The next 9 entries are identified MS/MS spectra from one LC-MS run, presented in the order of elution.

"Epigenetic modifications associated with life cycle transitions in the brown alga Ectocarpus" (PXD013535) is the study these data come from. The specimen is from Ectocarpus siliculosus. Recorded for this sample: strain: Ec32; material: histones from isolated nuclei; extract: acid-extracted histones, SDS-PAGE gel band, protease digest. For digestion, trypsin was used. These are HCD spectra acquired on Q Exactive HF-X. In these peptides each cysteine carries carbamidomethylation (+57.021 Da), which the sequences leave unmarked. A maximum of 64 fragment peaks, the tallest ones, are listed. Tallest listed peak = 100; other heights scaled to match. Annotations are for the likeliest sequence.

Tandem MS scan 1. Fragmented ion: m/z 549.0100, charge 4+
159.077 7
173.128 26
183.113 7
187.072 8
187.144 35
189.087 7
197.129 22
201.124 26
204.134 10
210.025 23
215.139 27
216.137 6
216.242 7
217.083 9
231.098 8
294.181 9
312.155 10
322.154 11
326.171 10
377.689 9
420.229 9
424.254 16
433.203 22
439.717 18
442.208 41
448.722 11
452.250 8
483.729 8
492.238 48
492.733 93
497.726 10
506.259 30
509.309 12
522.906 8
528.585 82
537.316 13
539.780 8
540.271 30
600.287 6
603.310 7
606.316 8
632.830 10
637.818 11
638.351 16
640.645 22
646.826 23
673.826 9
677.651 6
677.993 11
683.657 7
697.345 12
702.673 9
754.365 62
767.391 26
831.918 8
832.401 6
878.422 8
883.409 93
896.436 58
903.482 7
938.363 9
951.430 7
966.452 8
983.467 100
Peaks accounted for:
ion	m/z
y2	204.134
y6	603.310
y8^2+	420.229
y10^2+	506.259
y12^2+	600.287
y13^2+	673.826
y16^2+	831.918
y17^2+	896.436
y19^3+	640.645
y20^3+	683.657
y21^3+	702.673
b10^2+	497.726
Best candidate: SGEGAESTKFTSGDHVARGDGK
Est. probability: 0.90
PTMs: none
Share of listed intensity explained: 14%
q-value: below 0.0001
From protein: L-ascorbate peroxidase (APX, D7G168)
Order not fixed by the main ion series: G4-A5, S7-K9, T11-S12, G13-D14, H15-V16, A17-D20, G21-K22
Another precursor seems to contribute: LTEGCSFRK, charge 2, m/z 549.27; its peaks: b2 215.139, y4 537.316, y5 697.345, y6 754.365, y7 883.409, b8 951.430

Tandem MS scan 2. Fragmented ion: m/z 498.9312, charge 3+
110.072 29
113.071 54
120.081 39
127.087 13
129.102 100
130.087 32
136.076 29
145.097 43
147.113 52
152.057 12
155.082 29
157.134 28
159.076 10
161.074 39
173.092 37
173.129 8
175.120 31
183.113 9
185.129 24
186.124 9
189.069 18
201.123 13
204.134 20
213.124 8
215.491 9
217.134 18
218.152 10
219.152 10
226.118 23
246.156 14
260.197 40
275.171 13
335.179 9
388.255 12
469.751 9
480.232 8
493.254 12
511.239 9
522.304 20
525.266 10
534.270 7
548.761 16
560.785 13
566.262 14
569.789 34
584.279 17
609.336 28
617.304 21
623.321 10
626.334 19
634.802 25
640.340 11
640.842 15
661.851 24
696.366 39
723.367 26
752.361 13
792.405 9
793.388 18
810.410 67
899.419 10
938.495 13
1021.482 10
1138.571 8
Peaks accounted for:
ion	m/z
y1	147.113
y2	204.134
y3	275.171
y4	388.255
y7	723.367
y9	938.495
y9^2+	469.751
y10^2+	534.270
y11	1138.571
y11^2+	569.789
y12^2+	626.334
y13^2+	661.851
b2	173.092
y1-H2O	129.102
y1-NH3	130.087
y2-H2O	186.124
y10-H2O^2+	525.266
y11-H2O^2+	560.785
b2-H2O	155.082
b3-H2O	226.118
a2	145.097
precursor-NH3^3+	493.254
immonium Y	136.076
Best candidate: ATALAESKGYDLAGK
Est. probability: 0.99
PTMs: none
Share of listed intensity explained: 42%
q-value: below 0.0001
From protein: Uncharacterized protein (Esi_0022_0160, D8LIK4)
Order not fixed by the main ion series: A1-T2, S7-K8, G9-D11
Another precursor seems to contribute: GMNSSFTVR, charge 2, m/z 499.74; its peaks: y1 175.120, b2 189.069, y4 522.304, y5 609.336, y6 696.366, y7 810.410

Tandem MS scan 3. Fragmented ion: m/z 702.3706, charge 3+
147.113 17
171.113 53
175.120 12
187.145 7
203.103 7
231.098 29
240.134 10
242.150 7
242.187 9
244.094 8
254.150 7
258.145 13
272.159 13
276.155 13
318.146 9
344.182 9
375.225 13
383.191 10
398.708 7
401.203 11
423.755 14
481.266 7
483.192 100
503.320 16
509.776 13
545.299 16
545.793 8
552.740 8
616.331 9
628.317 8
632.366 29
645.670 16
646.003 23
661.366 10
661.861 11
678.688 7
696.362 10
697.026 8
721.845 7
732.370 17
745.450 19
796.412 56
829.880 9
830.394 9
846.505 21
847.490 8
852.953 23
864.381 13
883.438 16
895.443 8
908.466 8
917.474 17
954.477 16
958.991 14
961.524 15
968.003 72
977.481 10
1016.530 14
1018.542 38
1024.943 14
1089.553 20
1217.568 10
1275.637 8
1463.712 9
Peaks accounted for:
ion	m/z
y1	147.113
y2	276.155
y3	375.225
y4	503.320
y5	632.366
y6	745.450
y7	846.505
y7^2+	423.755
y8	961.524
y8^2+	481.266
y9	1018.542
y9^2+	509.776
y10^2+	545.299
y12	1275.637
y14	1463.712
y14^2+	732.370
y15^2+	796.412
y16^2+	852.953
y17^2+	917.474
y18^2+	968.003
y18^3+	645.670
b2	171.113
b3	272.159
b4	401.203
b10	1016.530
y2-H2O	258.145
y17-H2O^2+	908.466
y18-H2O^2+	958.991
b3-H2O	254.150
b4-H2O	383.191
precursor-H2O^3+	696.362
int(TE-CO)	203.103
int(TE)	231.098
int(LK)	242.187
int(AGD)	244.094
int(TEL)	344.182
y18^3+ 13C	646.003
Best candidate: AVTELKSTGEAGDTIEKVEK
Est. probability: 0.99
PTMs: none
Share of listed intensity explained: 66%
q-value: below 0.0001
From protein: Uncharacterized protein (Esi_0474_0004, D7G2F4)
Order not fixed by the main ion series: A1-V2, S7-T8, G9-E10

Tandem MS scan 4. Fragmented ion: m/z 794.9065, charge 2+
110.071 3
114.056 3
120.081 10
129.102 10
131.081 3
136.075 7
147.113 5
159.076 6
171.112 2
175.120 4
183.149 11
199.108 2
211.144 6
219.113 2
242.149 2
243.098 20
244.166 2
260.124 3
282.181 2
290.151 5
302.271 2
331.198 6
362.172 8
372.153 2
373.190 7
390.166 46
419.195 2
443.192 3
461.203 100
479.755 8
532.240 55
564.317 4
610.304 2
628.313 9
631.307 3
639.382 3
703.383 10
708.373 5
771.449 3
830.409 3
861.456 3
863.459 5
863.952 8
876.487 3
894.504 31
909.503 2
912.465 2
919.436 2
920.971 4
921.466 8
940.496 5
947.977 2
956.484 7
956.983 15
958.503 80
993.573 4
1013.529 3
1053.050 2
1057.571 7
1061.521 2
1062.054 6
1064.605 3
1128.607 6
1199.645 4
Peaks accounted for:
ion	m/z
y1	147.113
y3	331.198
y6	703.383
y8	861.456
y9	958.503
y9^2+	479.755
y10	1057.571
y11	1128.607
y12	1199.645
b1	114.056
b2	243.098
b3	390.166
b4	461.203
b5	532.240
b6	631.307
y1-H2O	129.102
y6-CH4SO	639.382
y9-CH4SO	894.504
y9-H2O	940.496
y10-CH4SO	993.573
y11-CH4SO	1064.605
b3-H2O	372.153
b4-H2O	443.192
a3	362.172
int(GT-CO)	131.081
int(GT)	159.076
int(AV)	171.112
int(TP)	199.108
int(FA)	219.113
int(AAV)	242.149
int(FAA)	290.151
int(PM[Oxidation]K)	373.190
int(EFAA)	419.195
int(PGTPM[Oxidation]K)	628.313
immonium F	120.081
Best candidate: [Acetyl]-AEFAAVPGTPM[Oxidation]KPSK
Est. probability: 0.99
PTMs: acetylation on the N-terminus and oxidation on M11
Share of listed intensity explained: 79%
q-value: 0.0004
From protein: RRM domain-containing protein (Esi_0086_0042, D7G7Z1)
Order not fixed by the main ion series: G8-T9, P10-K12, P13-S14

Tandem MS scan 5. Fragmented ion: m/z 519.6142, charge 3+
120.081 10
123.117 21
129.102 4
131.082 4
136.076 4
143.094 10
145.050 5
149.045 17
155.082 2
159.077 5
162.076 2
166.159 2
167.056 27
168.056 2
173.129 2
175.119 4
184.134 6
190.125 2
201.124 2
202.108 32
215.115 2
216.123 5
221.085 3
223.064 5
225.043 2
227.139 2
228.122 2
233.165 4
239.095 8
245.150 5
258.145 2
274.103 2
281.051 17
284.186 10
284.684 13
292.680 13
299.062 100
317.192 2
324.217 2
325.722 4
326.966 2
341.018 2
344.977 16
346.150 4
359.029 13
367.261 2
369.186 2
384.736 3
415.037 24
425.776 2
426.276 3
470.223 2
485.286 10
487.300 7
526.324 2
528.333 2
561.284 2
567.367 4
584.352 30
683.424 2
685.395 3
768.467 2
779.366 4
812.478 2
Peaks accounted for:
ion	m/z
y1	175.119
y3	317.192
y5	487.300
y6	584.352
y6^2+	292.680
y7	683.424
b2	159.077
b3	258.145
a2	131.082
Best candidate: SAVTGDLTEVPGIAAR
Est. probability: 0.90
PTMs: none
Share of listed intensity explained: 14%
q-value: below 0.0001
From protein: Uncharacterized protein (Esi_0002_0150, D7FQ44)
Order not fixed by the main ion series: S1-A2, T4-E9, G12-I13

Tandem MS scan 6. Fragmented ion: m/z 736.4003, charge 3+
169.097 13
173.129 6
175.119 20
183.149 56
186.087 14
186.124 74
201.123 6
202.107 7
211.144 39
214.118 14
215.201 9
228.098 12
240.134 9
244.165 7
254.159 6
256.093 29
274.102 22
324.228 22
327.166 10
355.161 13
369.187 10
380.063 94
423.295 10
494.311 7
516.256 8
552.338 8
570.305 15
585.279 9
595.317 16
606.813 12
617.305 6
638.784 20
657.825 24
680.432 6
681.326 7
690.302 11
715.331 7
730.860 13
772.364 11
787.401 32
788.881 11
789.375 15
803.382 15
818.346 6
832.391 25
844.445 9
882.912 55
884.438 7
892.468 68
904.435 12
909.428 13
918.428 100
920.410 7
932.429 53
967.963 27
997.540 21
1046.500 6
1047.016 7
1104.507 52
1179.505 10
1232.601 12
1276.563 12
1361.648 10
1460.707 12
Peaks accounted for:
ion	m/z
y1	175.119
y9	1104.507
y10	1232.601
y11	1361.648
y11^2+	681.326
y12	1460.707
y12^2+	730.860
y13^2+	787.401
y15^2+	892.468
y17^2+	997.540
b2	214.118
a2	186.124
int(IPI)	324.228
int(PIIV)	423.295
int(PIIVE)	552.338
int(PIIVEK)	680.432
Best candidate: NVPIPIIVEKPDNFNQVDR
Est. probability: 0.90
PTMs: none
Share of listed intensity explained: 30%
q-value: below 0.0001
From protein: Light-independent protochlorophyllide reductase subunit N (chlN, D1J7A7)
Order not fixed by the main ion series: N1-V2, P3-I4, P5-I6, P11-D18

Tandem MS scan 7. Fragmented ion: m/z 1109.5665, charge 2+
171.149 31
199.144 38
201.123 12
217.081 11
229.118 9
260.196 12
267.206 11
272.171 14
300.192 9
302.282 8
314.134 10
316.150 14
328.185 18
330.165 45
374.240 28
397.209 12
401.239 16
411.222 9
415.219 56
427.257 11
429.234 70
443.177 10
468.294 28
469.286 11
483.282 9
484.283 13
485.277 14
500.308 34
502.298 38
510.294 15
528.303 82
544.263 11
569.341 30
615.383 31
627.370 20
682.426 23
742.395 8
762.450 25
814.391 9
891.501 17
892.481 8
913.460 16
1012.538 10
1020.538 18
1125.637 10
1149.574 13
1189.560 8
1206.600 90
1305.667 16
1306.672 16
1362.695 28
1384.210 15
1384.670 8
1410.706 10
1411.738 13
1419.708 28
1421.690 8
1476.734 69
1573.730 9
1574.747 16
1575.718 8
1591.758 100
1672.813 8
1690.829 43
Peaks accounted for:
ion	m/z
y2	260.196
y3	374.240
y4	502.298
y5	615.383
y6	762.450
y7	891.501
y8	1020.538
y9	1149.574
y10	1206.600
y11	1305.667
y12	1362.695
y13	1419.708
y14	1476.734
y15	1591.758
y16	1690.829
b2	199.144
b3	300.192
b4	415.219
b5	528.303
b6	627.370
b7	742.395
b10	913.460
b11	1012.538
y4-NH3	485.277
y16-H2O	1672.813
b4-H2O	397.209
b5-H2O	510.294
a2	171.149
a5	500.308
int(VT)	201.123
int(TD)	217.081
int(DL)	229.118
int(VTD)	316.150
int(DLV)	328.185
int(TDL)	330.165
int(VTDL)	429.234
y11 13C	1306.672
Best candidate: VVTDLVDGGGVGEEEFLQNLK
Est. probability: 0.99
PTMs: none
Share of listed intensity explained: 77%
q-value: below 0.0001
From protein: Nucleoside phosphorylase domain-containing protein (Esi_0111_0087, D8LCX1)
Order not fixed by the main ion series: L20-K21

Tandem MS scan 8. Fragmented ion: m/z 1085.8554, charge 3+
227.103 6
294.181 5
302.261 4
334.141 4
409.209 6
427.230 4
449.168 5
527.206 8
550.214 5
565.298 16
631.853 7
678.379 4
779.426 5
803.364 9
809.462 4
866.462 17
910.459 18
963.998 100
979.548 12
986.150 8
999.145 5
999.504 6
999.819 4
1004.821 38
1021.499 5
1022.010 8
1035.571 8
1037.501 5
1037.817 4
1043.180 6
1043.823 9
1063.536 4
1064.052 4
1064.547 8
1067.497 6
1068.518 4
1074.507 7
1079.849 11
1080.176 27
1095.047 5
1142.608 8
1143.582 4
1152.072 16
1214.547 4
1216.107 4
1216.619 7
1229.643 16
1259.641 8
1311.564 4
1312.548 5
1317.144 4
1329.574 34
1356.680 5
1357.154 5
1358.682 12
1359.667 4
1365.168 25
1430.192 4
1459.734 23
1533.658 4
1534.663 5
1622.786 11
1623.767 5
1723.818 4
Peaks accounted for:
ion	m/z
y6	809.462
y8	1035.571
y10^2+	631.853
y16^2+	963.998
y17^2+	1021.499
y18^2+	1095.047
y19^2+	1152.072
y20^2+	1216.107
y21^2+	1259.641
y23^2+	1365.168
y26^3+	1004.821
b6	527.206
b12	1214.547
b13	1329.574
y23-NH3^2+	1356.680
b13-H2O	1311.564
b13-NH3	1312.548
precursor-H2O^3+	1079.849
precursor-NH3^3+	1080.176
int(PE)	227.103
int(PNSK)	427.230
y20^2+ 13C	1216.619
Best candidate: GADGPEPNSKNFDPFGFSEARPENLLFFR
Est. probability: 0.90
PTMs: none
Share of listed intensity explained: 52%
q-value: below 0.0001
From protein: Light harvesting complex protein (LHCP30, D7FQJ9)
Order not fixed by the main ion series: G1-D3, G4-E6, P7-N8, P14-E19, A20-R21, P22-E23, N24-R29
Another precursor seems to contribute: FADDTYTESYISTIGVDFK, charge 2, m/z 1086.51; its peaks: y2 294.181, b3 334.141, y3 409.209, b4 449.168, b5 550.214, y5 565.298, y6 678.379, y7 779.426, y8 866.462, y9 979.548, y10 1142.608, y11 1229.643, y12 1358.682, y13 1459.734

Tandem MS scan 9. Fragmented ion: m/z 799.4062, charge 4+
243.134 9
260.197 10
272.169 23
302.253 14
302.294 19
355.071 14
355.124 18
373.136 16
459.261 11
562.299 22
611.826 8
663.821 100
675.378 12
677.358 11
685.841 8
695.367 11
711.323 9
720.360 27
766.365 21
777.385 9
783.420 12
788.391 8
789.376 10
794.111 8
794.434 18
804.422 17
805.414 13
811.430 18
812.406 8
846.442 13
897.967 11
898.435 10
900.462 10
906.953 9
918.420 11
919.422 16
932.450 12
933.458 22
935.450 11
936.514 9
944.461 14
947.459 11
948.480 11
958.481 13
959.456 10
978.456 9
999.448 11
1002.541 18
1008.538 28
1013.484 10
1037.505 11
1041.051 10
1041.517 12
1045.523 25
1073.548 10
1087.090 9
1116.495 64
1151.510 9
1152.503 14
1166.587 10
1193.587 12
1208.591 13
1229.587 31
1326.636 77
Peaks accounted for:
ion	m/z
y2	260.197
y5	562.299
y6	675.378
y7	804.422
y8	933.458
y16^2+	906.953
y18^2+	1037.505
b7	695.367
b8	794.434
b10	1008.538
y16-NH3^2+	898.435
y17-NH3^2+	978.456
b7-H2O	677.358
b20-H2O^2+	1041.051
b20-NH3^2+	1041.517
Best candidate: VPTPNVSVVDLTCTLDKATSYEEICAAIK
Est. probability: 0.90
PTMs: only the fixed ones
Share of listed intensity explained: 20%
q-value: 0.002
From protein: Glyceraldehyde-3-phosphate dehydrogenase (GAP, D7FSU9)
Order not fixed by the main ion series: V1-S7, V9-D10, T12-C13, T14-Y21, C25-A27, I28-K29